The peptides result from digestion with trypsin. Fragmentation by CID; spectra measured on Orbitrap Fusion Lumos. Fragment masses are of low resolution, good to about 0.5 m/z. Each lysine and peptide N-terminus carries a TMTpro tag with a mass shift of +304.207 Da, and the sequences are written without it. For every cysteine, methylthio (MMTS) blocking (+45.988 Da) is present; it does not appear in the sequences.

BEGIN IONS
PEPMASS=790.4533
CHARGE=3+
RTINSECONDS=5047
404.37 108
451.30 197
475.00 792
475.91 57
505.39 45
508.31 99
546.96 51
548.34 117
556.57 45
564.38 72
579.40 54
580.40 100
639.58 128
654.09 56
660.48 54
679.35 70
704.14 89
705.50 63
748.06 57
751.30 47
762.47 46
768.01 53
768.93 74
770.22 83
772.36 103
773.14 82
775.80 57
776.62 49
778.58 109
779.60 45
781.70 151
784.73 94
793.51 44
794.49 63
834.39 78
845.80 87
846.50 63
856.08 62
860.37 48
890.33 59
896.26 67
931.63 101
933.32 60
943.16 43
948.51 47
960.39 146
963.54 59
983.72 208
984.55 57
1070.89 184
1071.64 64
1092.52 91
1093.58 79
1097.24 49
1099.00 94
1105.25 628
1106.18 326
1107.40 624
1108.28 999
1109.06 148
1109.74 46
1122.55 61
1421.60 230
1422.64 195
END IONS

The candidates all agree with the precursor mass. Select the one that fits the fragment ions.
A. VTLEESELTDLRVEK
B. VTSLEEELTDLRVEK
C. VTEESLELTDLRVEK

Chosen: B (VTSLEEELTDLRVEK). Matched b and y ions: 16 for A, 19 for B and 16 for C.

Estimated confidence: 0.99
Interpreted peaks:
404.37 → b1
451.30 → y1
475.00 → y5^2
505.39 → b2
546.96 → b7^2
564.38 → a3
580.40 → y2
639.58 → y8^2
654.09 → b9^2
679.35 → y3
704.14 → y9^2
705.50 → b4
768.01 → b11^2
784.73 → prec-18^3
834.39 → b5
845.80 → b12^2
931.63 → y5-17
933.32 → y13^2
948.51 → y5
960.39 → b14^2
963.54 → b6
983.72 → y14^2
1092.52 → b7
1093.58 → b7 13C
1421.60 → b10
1422.64 → b10 13C